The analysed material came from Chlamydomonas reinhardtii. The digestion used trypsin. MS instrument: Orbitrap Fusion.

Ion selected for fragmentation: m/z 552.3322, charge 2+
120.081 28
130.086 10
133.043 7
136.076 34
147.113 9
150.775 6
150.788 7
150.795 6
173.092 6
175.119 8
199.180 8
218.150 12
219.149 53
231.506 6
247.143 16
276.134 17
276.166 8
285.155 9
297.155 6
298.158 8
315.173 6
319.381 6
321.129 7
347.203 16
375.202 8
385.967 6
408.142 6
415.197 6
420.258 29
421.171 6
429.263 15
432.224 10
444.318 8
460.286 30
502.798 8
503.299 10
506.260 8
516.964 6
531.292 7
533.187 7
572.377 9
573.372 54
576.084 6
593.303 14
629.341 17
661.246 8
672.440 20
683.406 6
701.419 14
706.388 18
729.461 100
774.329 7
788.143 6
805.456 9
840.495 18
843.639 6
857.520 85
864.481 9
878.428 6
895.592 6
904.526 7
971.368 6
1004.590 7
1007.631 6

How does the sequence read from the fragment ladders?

A precursor at m/z 552.3322 with charge 2+ means a neutral mass of 1102.650 Da.

y ions: C-terminus first, starting mass water plus a proton (19.018):
y1 175.119: +156.101 = R
y2 276.166: +101.047 = T
y3 347.203: +71.037 = A
y4 460.286: +113.083 = L/I
y5 573.372: +113.086 = L/I
y6 672.440: +99.068 = V
y7 729.461: +57.021 = G
y8 857.520: +128.059 = Q
y9 1004.590: +147.070 = F
Final y -> MH+: 99.07 = V

b series | from N-terminus | start H+ (1.007):
b2 247.143: +246.136 = a gap that may be F + V (this step gives no order)
b3 375.202: +128.059 = Q
b4 432.224: +57.022 = G
b5 531.292: +99.068 = V

The peptide matched here is VFQGVILATR; its mass is calculated as 1102.650 Da. The mass differences alone cannot distinguish L from I.

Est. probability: 0.99
Peak identities:
729.46	y7
857.52	y8
573.37	y5
219.15	a2
460.29	y4
420.26	y8-H2O^2+
120.08	Imm-F
672.44	y6
840.50	y8-NH3
276.13	FQ internal
247.14	b2
347.20	y3
429.26	y8^2+
503.30	a5
432.22	b4
285.16	QGV internal
276.17	y2
502.80	y9^2+
175.12	y1
375.20	b3
1004.59	y9
531.29	b5
173.09	AT internal
415.20	b4-NH3
Likely co-fragmented peptide: AEVVIFEAAR (2+, m/z 552.81): y5 593.30, y6 706.39, y7 805.46, y8 904.53